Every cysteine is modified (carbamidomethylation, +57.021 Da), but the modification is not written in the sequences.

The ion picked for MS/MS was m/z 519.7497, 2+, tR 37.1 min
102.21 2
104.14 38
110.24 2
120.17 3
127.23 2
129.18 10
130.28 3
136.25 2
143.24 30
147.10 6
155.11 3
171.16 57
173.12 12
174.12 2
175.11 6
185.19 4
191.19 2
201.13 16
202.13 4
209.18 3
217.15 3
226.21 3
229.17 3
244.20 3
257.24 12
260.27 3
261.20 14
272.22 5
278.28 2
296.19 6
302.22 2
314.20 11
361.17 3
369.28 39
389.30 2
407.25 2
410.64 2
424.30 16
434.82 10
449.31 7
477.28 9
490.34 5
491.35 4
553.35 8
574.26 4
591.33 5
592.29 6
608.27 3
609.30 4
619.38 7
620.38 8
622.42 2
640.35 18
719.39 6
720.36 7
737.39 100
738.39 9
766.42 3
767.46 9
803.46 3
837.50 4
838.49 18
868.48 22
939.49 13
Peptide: VAMPSEYNK
ID confidence: 99%
Molecular formula: C45H71N11O15S
Mass error: -0.3 ppm
Explained intensity: 65%
Backbone bonds with an ion: 8 of 8
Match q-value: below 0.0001
Neutral mass: 1037.485 Da
Order not fixed by the main ion series: none
Fragment annotation: 104.14 [immonium M] | 129.18 [y1-H2O] | 136.25 [immonium Y] | 143.24 [a2] | 147.10 [y1] | 171.16 [b2] | 244.20 [y2-NH3] | 261.20 [y2] | 302.22 [b3] | 369.28 [y6 2+] | 407.25 [y3-NH3] | 424.30 [y3] | 434.82 [y7 2+] | 553.35 [y4] | 622.42 [y5-H2O] | 640.35 [y5] | 719.39 [y6-H2O] | 720.36 [y6-NH3] | 737.39 [y6] | 738.39 [y6 iso1] | 868.48 [y7] | 939.49 [y8]

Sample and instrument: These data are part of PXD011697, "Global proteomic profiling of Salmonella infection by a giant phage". Sample origin: Salmonella phage SPN3US. Experimental condition: material: cells; medium: M9CA medium with glucose. Proteins were subjected to digestion with trypsin. The instrument in this experiment was Orbitrap Fusion Lumos. Expect fragment mass errors of up to 0.5 m/z.